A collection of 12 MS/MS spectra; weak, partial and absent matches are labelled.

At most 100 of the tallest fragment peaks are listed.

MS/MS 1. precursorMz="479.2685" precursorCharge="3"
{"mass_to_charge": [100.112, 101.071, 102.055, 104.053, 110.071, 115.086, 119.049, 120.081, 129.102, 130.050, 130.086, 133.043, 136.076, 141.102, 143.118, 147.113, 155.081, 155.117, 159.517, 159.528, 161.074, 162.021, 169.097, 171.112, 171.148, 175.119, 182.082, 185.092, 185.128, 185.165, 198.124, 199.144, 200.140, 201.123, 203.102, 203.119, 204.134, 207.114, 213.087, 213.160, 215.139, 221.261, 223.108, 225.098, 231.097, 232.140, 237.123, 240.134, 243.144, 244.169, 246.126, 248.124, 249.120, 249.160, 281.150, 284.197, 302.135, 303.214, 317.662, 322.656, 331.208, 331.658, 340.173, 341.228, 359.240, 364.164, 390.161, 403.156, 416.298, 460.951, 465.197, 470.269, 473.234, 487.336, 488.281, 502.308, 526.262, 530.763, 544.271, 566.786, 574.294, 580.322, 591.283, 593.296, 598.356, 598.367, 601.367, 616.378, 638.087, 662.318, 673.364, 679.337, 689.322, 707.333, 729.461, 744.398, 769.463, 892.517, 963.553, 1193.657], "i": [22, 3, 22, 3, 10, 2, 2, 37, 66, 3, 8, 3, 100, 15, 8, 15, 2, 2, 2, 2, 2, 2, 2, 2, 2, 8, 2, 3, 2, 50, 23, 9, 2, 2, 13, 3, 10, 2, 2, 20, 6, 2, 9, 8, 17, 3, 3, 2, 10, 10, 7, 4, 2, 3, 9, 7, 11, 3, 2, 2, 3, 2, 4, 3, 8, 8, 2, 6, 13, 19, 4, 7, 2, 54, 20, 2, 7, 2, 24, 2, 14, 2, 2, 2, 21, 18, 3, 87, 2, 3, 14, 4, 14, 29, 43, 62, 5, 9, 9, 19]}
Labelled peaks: 147.11 = y1, 303.21 = y2, 416.30 = y3, 487.34 = y4, 244.17 = y4²⁺, 616.38 = y5, 729.46 = y6, 892.52 = y7, 963.55 = y8, 1193.66 = y10, 243.14 = b2, 473.23 = b4, 237.12 = b4²⁺, 544.27 = b5, 707.33 = b6, 129.10 = y1-H2O, 130.09 = y1-NH3, 200.14 = y3-NH3²⁺, 598.37 = y5-H2O, 526.26 = b5-H2O, 689.32 = b6-H2O, 679.34 = a6, 185.13 = internal AI, 203.10 = internal TE-CO, 213.09 = internal TE-H2O, 231.10 = internal TE, 302.14 = internal TEA, 341.23 = internal AIR, 465.20 = internal TEAY, 470.27 = internal EAIR, 102.06 = Imm-E, 136.08 = Imm-Y
Match: [Carbamidomethyl]-GKTEAYLEAIRK (prob. 40%); or GK[Carbamidomethyl]TEAYLEAIRK (prob. 30%)
The doubt is over which residue is modified.
Neutral mass: 1434.784 Da

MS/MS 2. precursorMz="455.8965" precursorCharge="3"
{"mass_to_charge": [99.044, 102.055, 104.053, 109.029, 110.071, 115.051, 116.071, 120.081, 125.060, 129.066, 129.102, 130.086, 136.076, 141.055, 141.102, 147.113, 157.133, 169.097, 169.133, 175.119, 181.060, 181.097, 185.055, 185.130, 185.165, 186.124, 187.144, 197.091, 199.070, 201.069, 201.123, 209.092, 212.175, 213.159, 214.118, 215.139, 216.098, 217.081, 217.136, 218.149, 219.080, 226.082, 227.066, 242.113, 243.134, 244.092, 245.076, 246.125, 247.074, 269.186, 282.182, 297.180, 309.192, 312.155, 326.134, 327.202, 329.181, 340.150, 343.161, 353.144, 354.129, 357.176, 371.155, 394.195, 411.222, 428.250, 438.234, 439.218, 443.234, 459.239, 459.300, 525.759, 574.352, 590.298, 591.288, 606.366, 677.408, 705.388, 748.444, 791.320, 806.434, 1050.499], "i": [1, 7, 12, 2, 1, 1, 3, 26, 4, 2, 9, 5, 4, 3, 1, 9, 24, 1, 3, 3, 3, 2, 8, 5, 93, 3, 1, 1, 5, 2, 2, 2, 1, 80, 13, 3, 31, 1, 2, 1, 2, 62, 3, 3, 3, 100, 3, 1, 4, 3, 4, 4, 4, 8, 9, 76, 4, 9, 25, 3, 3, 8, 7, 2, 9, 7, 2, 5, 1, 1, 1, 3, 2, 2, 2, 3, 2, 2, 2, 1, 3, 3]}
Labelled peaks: 147.11 = y1, 574.35 = y4, 705.39 = y5, 806.43 = y6, 1050.50 = y8, 525.76 = y8²⁺, 591.29 = y9²⁺, 185.13 = b2, 129.10 = y1-H2O, 130.09 = y1-NH3, 428.25 = y3-H2O, 459.24 = y7-H2O²⁺, 157.13 = a2, 102.06 = Imm-E, 104.05 = Imm-M
Match: ALMDETMKE[Carbamidomethyl]LK (prob. 35%)
Neutral mass: 1364.668 Da

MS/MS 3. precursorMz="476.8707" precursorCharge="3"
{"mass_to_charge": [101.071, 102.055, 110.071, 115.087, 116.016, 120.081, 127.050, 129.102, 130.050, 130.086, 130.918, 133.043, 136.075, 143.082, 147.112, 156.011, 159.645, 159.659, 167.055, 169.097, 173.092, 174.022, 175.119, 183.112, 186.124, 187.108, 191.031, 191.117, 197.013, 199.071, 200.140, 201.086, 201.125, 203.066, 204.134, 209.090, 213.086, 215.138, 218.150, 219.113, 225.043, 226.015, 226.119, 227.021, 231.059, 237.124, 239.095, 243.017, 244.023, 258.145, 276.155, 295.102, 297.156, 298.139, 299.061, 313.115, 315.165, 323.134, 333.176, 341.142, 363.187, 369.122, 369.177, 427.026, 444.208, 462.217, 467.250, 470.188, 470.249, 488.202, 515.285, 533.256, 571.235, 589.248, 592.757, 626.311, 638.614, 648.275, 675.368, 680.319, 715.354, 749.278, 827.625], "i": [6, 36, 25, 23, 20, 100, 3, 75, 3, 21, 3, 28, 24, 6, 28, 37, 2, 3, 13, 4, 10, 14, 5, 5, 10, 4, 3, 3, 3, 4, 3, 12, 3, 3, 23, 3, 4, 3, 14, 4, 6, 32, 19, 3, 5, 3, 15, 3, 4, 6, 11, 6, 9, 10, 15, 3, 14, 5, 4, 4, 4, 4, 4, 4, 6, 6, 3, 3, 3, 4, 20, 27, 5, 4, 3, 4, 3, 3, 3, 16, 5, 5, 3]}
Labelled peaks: 147.11 = y1, 204.13 = y2, 333.18 = y3, 462.22 = y4, 533.26 = y5, 680.32 = y6, 231.06 = b2, 488.20 = b4, 589.25 = b5, 749.28 = b6, 129.10 = y1-H2O, 130.09 = y1-NH3, 186.12 = y2-H2O, 187.11 = y2-NH3, 315.17 = y3-H2O, 444.21 = y4-H2O, 648.28 = y11-H2O²⁺, 341.14 = b3-H2O, 470.19 = b4-H2O, 571.24 = b5-H2O, 203.07 = a2, 102.06 = Imm-E, 120.08 = Imm-F, 133.04 = Imm-C(cam)
Match: DDKETC[Carbamidomethyl]FAEEGK (prob. 99%)
Intensity explained: 48%; Protein: Albumin (ALB, P02768); Neutral mass: 1427.590 Da

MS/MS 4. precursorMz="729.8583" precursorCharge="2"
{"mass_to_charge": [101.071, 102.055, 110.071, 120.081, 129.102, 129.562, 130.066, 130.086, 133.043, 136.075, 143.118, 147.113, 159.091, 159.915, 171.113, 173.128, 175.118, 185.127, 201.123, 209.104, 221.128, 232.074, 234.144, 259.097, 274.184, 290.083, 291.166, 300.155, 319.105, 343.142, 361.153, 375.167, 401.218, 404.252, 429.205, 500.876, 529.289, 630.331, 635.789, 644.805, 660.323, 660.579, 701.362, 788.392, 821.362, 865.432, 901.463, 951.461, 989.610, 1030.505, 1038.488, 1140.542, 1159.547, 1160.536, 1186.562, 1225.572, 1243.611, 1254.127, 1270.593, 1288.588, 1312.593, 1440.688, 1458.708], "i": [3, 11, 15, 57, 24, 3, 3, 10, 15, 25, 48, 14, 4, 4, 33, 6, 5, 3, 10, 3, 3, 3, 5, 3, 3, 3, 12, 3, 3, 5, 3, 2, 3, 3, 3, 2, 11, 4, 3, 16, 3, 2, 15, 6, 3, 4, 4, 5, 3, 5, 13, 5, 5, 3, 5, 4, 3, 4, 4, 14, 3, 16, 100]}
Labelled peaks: none
Match: none found
Neutral mass: 1457.702 Da

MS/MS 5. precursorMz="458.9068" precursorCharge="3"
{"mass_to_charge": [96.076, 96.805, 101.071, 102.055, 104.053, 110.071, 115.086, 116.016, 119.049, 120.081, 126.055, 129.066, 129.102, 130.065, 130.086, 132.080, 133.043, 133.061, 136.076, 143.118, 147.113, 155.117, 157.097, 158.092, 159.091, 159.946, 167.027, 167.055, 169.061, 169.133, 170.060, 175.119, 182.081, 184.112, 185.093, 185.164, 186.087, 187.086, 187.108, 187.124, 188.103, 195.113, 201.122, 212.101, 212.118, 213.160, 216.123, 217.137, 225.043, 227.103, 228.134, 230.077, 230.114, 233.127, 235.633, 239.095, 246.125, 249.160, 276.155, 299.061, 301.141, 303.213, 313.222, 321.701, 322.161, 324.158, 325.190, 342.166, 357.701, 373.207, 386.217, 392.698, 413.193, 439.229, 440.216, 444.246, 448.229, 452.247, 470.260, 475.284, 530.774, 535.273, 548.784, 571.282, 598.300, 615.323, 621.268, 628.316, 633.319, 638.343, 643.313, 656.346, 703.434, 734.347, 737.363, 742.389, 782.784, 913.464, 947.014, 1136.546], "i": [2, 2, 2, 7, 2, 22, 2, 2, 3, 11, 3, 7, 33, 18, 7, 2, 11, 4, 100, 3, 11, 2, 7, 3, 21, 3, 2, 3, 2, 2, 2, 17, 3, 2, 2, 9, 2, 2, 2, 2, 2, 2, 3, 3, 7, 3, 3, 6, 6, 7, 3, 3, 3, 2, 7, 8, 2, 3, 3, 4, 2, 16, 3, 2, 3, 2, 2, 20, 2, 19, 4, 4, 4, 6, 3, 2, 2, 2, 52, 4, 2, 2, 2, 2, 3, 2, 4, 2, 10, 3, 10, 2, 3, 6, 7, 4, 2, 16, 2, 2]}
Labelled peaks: 147.11 = y1, 276.16 = y2, 373.21 = y3, 187.11 = y3²⁺, 470.26 = y4, 235.63 = y4²⁺, 633.32 = y5, 230.08 = b2, 643.31 = b5, 322.16 = b5²⁺, 742.39 = b6, 129.10 = y1-H2O, 130.09 = y1-NH3, 452.25 = y4-H2O, 439.23 = b4-H2O, 440.22 = b4-NH3, 615.32 = a5, 195.11 = internal PP, 227.10 = internal PE, 324.16 = internal PPE, 102.06 = Imm-E, 136.08 = Imm-Y, 159.09 = Imm-W
Match: [Carbamidomethyl]-GDKVWVYPPEK (prob. 55%); or GD[Carbamidomethyl]KVWVYPPEK (prob. 15%)
The doubt is over which residue is modified.
Neutral mass: 1373.699 Da

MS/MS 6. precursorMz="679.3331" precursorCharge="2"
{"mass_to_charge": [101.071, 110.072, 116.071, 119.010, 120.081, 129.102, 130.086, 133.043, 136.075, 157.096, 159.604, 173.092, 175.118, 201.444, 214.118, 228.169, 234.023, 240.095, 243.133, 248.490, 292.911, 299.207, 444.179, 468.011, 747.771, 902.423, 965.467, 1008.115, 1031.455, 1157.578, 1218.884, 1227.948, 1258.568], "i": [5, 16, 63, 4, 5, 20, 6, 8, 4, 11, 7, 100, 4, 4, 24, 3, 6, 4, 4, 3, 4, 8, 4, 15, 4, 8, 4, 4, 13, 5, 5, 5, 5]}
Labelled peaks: 116.07 = y1, 173.09 = y2, 902.42 = y8, 1031.46 = y9, 157.10 = b2, 214.12 = b3, 129.10 = a2, 243.13 = internal LE
Match: VGGLEEERESVGP (prob. 99%)
Intensity explained: 63%; Protein: Amyloid beta precursor like protein 2 (APLP2, Q06481); Neutral mass: 1356.652 Da

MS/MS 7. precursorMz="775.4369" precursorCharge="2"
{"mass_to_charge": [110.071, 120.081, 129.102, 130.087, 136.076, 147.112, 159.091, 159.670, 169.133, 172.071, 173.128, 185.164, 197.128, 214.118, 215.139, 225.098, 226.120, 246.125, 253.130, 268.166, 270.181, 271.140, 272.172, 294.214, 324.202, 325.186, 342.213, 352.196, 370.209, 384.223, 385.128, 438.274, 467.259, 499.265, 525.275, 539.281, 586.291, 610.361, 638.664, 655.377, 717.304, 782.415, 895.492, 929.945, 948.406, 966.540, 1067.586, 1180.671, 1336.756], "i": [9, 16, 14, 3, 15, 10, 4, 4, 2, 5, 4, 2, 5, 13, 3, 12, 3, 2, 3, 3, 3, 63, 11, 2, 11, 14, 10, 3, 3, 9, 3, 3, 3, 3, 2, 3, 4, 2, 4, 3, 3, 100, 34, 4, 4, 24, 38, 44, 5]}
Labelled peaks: 499.27 = y5, 586.29 = y6, 782.42 = y8, 895.49 = y9, 966.54 = y10, 1067.59 = y11, 1180.67 = y12, 1336.76 = y14, 214.12 = b2, 271.14 = b3, 370.21 = b4, 655.38 = b7, 253.13 = b3-H2O, 352.20 = b4-H2O, 342.21 = a4, 169.13 = internal PV-CO, 172.07 = internal NG, 197.13 = internal PV, 215.14 = internal LT, 270.18 = internal GVL, 384.22 = internal NGVL
Match: VNGVLTALPVSVAD[Dehydrated]GR (prob. 80%)
Neutral mass: 1548.859 Da

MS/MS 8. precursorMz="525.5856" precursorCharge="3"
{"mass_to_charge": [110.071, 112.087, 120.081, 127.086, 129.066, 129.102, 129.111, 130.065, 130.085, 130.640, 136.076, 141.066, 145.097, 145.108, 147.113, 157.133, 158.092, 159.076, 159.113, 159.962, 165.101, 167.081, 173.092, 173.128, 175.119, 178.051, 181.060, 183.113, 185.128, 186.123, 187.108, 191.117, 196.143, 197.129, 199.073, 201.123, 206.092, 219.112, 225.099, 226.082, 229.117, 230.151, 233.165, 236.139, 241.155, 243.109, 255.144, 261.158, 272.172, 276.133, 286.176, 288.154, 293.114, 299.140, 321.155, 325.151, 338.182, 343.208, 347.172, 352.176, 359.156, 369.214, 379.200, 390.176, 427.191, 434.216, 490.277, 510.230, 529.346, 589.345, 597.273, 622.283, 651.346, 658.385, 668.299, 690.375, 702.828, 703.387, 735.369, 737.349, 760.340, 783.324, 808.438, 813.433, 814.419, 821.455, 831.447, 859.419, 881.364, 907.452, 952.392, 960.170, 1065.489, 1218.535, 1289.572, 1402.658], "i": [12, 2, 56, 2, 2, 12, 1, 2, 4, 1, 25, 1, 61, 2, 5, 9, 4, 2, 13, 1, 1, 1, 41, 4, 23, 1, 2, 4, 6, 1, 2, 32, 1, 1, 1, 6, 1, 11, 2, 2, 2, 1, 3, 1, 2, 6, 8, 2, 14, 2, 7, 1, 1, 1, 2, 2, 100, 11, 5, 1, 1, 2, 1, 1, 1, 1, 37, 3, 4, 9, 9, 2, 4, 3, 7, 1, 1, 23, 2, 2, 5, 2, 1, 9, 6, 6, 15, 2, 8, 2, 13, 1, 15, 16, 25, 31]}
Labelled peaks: 175.12 = y1, 338.18 = y2, 510.23 = y4, 668.30 = y6, 1218.54 = y12, 1289.57 = y13, 1402.66 = y14, 737.35 = y15²⁺, 173.09 = b2, 286.18 = b3, 907.45 = b10, 158.09 = y1-NH3, 321.16 = y2-NH3, 145.10 = a2, 141.07 = internal AS-H2O, 157.13 = internal AL-CO, 159.08 = internal AS, 185.13 = internal AL, 112.09 = Imm-R-NH3, 136.08 = Imm-Y
Match: TALASGGVLDASGDYR plus a sodium ion in place of a proton (+21.982 Da), site not determined (prob. 90%)
Protein: Beta-1,4-glucuronyltransferase 1 (B4GAT1, O43505); Neutral mass: 1573.735 Da

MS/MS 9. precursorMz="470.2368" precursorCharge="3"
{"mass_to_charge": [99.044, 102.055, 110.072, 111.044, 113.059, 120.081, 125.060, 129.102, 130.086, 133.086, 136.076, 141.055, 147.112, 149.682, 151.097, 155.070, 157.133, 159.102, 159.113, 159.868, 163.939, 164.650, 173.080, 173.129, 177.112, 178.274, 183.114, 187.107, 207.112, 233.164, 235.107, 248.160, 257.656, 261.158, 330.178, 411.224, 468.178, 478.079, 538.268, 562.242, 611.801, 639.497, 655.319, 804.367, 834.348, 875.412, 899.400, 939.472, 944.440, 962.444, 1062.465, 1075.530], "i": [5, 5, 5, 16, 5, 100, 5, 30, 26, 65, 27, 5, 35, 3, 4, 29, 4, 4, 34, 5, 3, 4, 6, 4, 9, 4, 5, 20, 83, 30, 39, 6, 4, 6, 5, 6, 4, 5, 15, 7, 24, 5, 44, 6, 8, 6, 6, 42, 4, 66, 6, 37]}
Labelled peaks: 147.11 = y1, 248.16 = y2, 411.22 = y3, 562.24 = y4, 804.37 = y6, 875.41 = y7, 962.44 = y8, 1075.53 = y9, 538.27 = y9²⁺, 611.80 = y10²⁺, 655.32 = y11²⁺, 187.11 = b2, 129.10 = y1-H2O, 130.09 = y1-NH3, 944.44 = y8-H2O, 159.11 = a2, 207.11 = internal SF-CO, 233.16 = internal FL-CO, 235.11 = internal SF, 261.16 = internal FL, 102.06 = Imm-E, 120.08 = Imm-F, 136.08 = Imm-Y
Match: VSFLSALEEYTK with a sodium ion in place of a proton (+21.982 Da); the site is not settled (prob. 90%)
Protein: Apolipoprotein A-I (APOA1, P02647); Neutral mass: 1407.689 Da

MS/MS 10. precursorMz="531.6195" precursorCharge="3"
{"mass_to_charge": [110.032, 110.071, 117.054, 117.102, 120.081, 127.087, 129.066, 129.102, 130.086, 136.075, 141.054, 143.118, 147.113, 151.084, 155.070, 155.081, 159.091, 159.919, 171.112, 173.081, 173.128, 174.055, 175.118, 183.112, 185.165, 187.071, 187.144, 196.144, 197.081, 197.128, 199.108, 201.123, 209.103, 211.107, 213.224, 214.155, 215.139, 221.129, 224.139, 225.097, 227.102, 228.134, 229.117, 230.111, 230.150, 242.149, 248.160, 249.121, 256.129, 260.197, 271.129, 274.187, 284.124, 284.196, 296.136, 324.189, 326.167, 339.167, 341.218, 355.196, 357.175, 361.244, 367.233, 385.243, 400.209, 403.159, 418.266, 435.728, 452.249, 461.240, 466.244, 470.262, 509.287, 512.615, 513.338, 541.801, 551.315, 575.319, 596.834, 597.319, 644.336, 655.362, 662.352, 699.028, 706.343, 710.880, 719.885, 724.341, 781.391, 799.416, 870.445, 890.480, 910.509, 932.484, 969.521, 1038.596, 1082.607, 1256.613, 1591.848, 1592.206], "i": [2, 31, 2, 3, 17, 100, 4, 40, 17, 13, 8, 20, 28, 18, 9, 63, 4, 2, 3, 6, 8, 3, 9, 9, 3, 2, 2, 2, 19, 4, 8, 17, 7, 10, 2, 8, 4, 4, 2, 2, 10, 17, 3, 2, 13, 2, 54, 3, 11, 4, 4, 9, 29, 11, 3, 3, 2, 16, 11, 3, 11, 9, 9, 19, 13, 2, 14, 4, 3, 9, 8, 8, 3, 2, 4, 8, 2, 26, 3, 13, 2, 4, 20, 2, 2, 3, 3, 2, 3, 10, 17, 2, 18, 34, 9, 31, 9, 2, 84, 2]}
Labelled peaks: 147.11 = y1, 260.20 = y2, 575.32 = y4, 662.35 = y5, 799.42 = y6, 400.21 = y6²⁺, 870.45 = y7, 435.73 = y7²⁺, 969.52 = y8, 1082.61 = y9, 541.80 = y9²⁺, 655.36 = y11²⁺, 719.89 = y12²⁺, 512.62 = y13³⁺, 155.08 = b2, 284.12 = b3, 129.10 = y1-H2O, 130.09 = y1-NH3, 461.24 = y3-NH3, 644.34 = y5-H2O, 781.39 = y6-H2O, 596.83 = y10-H2O²⁺, 597.32 = y10-NH3²⁺, 710.88 = y12-H2O²⁺, 127.09 = a2, 256.13 = a3, 284.20 = internal LVA, 296.14 = internal AHS, 339.17 = internal EVQ-H2O, 341.22 = internal VQL, 357.18 = internal EVQ, 403.16 = internal SPW[Dioxidation], 470.26 = internal EVQL, 110.07 = Imm-H, 159.09 = Imm-W
Match: GPEVQLVAHSPW[Dioxidation]LK (prob. 90%)
Intensity explained: 47%; Neutral mass: 1591.837 Da

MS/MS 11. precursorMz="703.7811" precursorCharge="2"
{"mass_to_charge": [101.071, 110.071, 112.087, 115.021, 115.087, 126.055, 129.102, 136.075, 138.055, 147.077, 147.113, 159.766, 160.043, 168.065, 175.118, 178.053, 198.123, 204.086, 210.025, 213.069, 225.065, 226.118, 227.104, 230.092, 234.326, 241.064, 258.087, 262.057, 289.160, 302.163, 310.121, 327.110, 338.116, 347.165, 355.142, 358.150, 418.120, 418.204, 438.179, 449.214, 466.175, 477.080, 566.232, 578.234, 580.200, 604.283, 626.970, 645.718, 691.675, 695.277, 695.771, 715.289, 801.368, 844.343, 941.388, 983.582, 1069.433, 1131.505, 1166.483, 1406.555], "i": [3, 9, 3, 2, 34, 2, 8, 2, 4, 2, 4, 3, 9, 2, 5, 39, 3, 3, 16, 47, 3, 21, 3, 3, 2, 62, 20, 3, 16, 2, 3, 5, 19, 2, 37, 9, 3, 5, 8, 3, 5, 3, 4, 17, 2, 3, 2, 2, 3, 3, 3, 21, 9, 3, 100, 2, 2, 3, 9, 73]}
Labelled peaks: 175.12 = y1, 289.16 = y3, 418.20 = y4, 578.23 = y5, 715.29 = y6, 358.15 = y6²⁺, 844.34 = y7, 941.39 = y8, 241.06 = b2, 338.12 = b3, 466.18 = b4, 213.07 = a2, 310.12 = a3, 438.18 = a4, 1406.56 = parent, 198.12 = internal PQ-CO, 226.12 = internal PQ, 227.10 = internal PE, 101.07 = Imm-Q, 110.07 = Imm-H, 112.09 = Imm-R-NH3
Match: C[Pyro-carbamidomethyl]PPQPEHC[Carbamidomethyl]EGGR (prob. 75%)
Neutral mass: 1405.548 Da

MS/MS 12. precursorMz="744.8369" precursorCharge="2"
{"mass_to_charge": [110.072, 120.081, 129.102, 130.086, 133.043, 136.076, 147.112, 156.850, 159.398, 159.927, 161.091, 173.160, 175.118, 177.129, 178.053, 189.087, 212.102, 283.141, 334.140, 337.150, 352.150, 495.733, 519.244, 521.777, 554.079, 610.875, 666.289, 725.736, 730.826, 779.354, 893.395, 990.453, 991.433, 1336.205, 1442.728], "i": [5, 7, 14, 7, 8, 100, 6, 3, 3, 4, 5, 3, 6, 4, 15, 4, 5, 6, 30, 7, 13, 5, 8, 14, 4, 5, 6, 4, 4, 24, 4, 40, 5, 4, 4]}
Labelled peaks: 147.11 = y1, 519.24 = y4, 779.35 = y6, 893.40 = y7, 990.45 = y8, 495.73 = y8²⁺, 189.09 = b2, 352.15 = b3, 129.10 = y1-H2O, 130.09 = y1-NH3, 334.14 = b3-H2O, 161.09 = a2, 212.10 = internal PN, 120.08 = Imm-F, 136.08 = Imm-Y
Match: TSYFPNPYN[Deamidated]QEK (prob. 65%); or TSYFPNPYNQ[Deamidated]EK (prob. 30%)
The doubt is over which residue is modified.
Protein: Secretogranin-2 (SCG2, P13521); Neutral mass: 1487.659 Da

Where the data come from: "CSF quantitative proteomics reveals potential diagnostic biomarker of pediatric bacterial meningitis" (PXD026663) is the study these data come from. Taxonomy: Homo sapiens. Digestion of the proteins employed trypsin. Acquired on Q Exactive. These are deconvoluted peaks, so an ion of higher charge, the precursor included, can appear at its 1+ m/z.